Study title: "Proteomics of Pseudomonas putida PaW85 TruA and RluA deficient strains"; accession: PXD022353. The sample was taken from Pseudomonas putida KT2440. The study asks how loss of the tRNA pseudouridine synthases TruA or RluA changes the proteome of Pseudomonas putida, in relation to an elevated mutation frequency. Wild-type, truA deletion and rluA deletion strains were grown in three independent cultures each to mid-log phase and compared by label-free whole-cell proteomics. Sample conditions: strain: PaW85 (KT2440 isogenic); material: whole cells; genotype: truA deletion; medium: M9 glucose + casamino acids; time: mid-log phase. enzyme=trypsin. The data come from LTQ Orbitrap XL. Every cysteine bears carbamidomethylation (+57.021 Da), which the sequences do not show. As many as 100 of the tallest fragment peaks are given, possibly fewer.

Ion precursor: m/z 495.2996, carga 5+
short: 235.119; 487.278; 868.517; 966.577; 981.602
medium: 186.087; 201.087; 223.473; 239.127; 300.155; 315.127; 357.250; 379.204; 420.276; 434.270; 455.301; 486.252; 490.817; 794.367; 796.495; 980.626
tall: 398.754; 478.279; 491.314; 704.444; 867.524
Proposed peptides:
1) RKVIDALIALVNAEVYPHIPLK | 90%
PTMs: none; Chemical formula: C116H194N30O29; Precursor mass error: -0.5 ppm; Explained intensity: 39%; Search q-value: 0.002; Source protein: Histidine ammonia-lyase (hutH, Q88CZ7); Taxon: Pseudomonas putida; Measured neutral mass: 2471.462 Da; Residues whose order the peaks leave open: R1-L7, L10-E14, V15-Y16, P17-I19, P20-K22
Assignments: 186.087: int. NA; 201.087: int. AE; 235.119: int. PH; 300.155: int. IDA; 357.250: y(3); 398.754: b(7)(2+); 455.301: b(8)(2+); 490.817: b(9)(2+); 704.444: y(6); 796.495: b(7); 966.577: y(8); 980.626: b(9)